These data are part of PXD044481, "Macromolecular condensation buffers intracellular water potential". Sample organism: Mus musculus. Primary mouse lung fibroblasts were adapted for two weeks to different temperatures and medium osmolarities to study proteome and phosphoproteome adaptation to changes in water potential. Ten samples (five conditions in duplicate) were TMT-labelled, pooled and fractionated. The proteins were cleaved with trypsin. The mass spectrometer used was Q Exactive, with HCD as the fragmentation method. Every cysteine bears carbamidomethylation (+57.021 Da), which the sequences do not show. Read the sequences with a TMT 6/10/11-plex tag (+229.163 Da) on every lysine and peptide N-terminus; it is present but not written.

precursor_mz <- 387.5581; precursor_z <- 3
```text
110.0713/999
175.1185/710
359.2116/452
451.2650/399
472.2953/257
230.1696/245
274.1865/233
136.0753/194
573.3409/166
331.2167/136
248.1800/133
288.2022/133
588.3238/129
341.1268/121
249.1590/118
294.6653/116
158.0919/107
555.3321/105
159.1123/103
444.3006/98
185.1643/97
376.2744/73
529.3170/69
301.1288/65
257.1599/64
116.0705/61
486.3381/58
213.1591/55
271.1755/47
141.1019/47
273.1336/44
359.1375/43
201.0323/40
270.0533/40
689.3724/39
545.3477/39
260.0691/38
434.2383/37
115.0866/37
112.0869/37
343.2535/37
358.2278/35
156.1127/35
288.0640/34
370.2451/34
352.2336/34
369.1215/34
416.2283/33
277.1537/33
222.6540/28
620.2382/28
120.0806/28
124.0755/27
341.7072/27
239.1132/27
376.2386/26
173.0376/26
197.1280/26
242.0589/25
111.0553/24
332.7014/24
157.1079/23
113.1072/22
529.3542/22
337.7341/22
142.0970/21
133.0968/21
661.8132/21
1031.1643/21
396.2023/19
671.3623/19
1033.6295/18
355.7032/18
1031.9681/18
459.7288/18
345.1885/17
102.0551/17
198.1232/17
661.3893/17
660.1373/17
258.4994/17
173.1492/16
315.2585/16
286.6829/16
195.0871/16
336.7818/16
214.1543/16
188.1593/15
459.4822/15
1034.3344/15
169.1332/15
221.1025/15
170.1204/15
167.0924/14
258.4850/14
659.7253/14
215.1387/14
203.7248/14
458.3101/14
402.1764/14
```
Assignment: EITHYIR (confidence 0.99)
Modified residues: only the fixed ones
Molecular formula: C50[13C]4H86N13[15N]O14
Monoisotopic mass: 1159.6552 Da
Explained intensity: 67%
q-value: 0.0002
Precursor neutral mass: 1159.652 Da
Residues the ladder does not order: none
Labelled peaks:
imm(E) 102.0551
imm(H) 110.0713
imm(R-NH3) 112.0869
imm(Y) 136.0753
y1-H2O 157.1079
y1-NH3 158.0919
y1 175.1185
internal-IT-H2O 197.1280
internal-IT 215.1387
internal-TH-H2O 221.1025
intact tag 230.1696
internal-TH 239.1132
internal-YI-CO 249.1590
y2-NH3 271.1755
internal-HY-CO 273.1336
internal-YI 277.1537
y2 288.2022
y4^2 294.6653
internal-HY 301.1288
a1 331.2167
y5^2 345.1885
b4^2 355.7032
b1 359.2116
internal-THY 402.1764
y3-NH3 434.2383
a2 444.3006
y3 451.2650
b2 472.2953
a3 545.3477
b3-H2O 555.3321
b3 573.3409
y4 588.3238
y5-H2O 671.3623
y5 689.3724